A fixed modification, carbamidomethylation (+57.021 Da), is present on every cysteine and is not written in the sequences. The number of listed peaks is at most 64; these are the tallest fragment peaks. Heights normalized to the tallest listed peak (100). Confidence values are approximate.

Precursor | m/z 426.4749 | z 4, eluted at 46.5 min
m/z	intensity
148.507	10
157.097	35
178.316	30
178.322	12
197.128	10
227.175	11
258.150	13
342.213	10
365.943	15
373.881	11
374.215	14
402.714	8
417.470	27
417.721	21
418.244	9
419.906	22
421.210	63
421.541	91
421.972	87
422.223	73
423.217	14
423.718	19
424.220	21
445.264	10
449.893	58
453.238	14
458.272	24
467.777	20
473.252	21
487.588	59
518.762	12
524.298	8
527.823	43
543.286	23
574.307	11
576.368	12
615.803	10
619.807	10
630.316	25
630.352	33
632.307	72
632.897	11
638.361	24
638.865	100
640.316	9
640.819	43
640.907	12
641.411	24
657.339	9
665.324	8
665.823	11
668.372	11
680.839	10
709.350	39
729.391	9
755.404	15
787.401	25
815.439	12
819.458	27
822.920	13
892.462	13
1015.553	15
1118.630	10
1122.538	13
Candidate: ELLTHGFTVDETGRK
Probability correct: 99%
Modified residues: none
Formula: C74H119N21O25
Error: +1.1 ppm
Bond coverage: 12 of 14
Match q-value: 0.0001
Precursor neutral mass: 1701.870 Da
Peak labels:
148.507	10	?
157.097	35	?
178.316	30	?
178.322	12	?
197.128	10	?
227.175	11	?
258.150	13	?
342.213	10	?
365.943	15	y13^4
373.881	11	?
374.215	14	?
402.714	8	y7^2
417.470	27	?
417.721	21	?
418.244	9	?
419.906	22	?
421.210	63	?
421.541	91	?
421.972	87	p-18^4
422.223	73	p-18^4+i
423.217	14	?
423.718	19	?
424.220	21	?
445.264	10	z4
449.893	58	y12^3
453.238	14	y8^2
458.272	24	?
467.777	20	?
473.252	21	?
487.588	59	y13^3
518.762	12	z9^2
524.298	8	?
527.823	43	?
543.286	23	?
574.307	11	z5
576.368	12	?
615.803	10	z11^2
619.807	10	?
630.316	25	c11^2
630.352	33	?
632.307	72	?
632.897	11	?
638.361	24	?
638.865	100	?
640.316	9	?
640.819	43	?
640.907	12	?
641.411	24	?
657.339	9	?
665.324	8	y12-18^2
665.823	11	y12-17^2
668.372	11	c6
680.839	10	c12^2
709.350	39	c13^2
729.391	9	?
755.404	15	?
787.401	25	c14^2
815.439	12	c7
819.458	27	?
822.920	13	?
892.462	13	?
1015.553	15	c9
1118.630	10	?
1122.538	13	?

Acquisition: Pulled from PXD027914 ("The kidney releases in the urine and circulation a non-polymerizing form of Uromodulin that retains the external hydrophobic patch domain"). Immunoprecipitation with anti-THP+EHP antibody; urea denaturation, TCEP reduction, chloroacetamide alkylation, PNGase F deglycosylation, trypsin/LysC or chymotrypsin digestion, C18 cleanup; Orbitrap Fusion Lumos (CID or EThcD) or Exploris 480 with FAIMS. Sample conditions: organism: Homo sapiens; method: Orbitrap Fusion Lumos, trypsin digest, EThcD. The protein sample was treated with trypsin for digestion. The spectra were recorded with EThcD fragmentation.